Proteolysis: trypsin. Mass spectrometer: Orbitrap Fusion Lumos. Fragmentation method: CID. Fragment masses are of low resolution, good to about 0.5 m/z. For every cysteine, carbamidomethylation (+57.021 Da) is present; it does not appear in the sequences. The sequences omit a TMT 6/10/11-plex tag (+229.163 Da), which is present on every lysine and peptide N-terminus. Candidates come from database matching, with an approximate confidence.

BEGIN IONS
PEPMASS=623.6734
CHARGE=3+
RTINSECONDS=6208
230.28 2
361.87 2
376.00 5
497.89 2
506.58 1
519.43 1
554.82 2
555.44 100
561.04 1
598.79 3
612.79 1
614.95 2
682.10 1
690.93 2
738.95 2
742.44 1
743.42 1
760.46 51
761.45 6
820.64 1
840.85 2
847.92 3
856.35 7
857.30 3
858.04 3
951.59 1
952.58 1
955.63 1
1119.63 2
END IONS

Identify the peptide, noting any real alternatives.
  YKPFDPSSWQR: 0.99

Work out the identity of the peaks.
376.00 = b2++ | 555.44 = b5++ | 690.93 = b8++ | 760.46 = y6+ | 761.45 = y6+ iso1 | 1119.63 = y9+

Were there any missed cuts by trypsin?
No, none.